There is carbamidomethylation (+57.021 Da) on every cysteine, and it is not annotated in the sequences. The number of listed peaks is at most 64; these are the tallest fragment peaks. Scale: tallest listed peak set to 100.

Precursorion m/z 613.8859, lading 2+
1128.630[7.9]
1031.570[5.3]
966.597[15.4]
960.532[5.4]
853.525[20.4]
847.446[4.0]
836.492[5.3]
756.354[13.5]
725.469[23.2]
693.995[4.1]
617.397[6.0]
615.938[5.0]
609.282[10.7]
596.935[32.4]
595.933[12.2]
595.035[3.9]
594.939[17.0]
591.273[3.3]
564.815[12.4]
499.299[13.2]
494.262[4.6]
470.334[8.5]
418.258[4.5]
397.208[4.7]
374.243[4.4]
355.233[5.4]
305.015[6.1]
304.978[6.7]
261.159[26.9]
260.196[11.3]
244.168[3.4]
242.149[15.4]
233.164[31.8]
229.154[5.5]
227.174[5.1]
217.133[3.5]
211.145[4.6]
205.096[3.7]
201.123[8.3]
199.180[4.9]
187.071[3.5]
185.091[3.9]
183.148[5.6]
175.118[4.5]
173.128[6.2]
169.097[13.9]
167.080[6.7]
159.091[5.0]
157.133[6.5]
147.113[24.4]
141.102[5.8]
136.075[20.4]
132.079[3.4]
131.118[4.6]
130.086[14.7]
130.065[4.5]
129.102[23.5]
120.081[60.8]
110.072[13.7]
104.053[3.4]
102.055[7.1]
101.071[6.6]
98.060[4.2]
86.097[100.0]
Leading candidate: FLLQLINRPL - 99%
Mods: none; Chemical formula: C59H99N15O13; Calculated monoisotopic mass: 1225.7547 Da; Mass error: +2.1 ppm; Matched intensity: 47%; Bonds covered: 5 of 9; Precursor neutral mass: 1225.757 Da; Order taken from the database: F1-L2, N7-R8, P9-L10
Peaks accounted for:
m/z 86.10: imm(L/I)
m/z 101.07: imm(Q)
m/z 120.08: imm(F)
m/z 199.18: internal LL-CO
m/z 211.15: y2-H2O
m/z 227.17: internal LL
m/z 229.15: y2
m/z 233.16: a2
m/z 242.15: internal LQ
m/z 261.16: b2
m/z 355.23: internal LLQ
m/z 374.24: b3
m/z 499.30: y4
m/z 725.47: y6
m/z 836.49: y7-NH3
m/z 853.53: y7
m/z 966.60: y8

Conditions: Proteolysis: trypsin. Tandem mass spectra were obtained on Q Exactive HF-X by means of HCD fragmentation.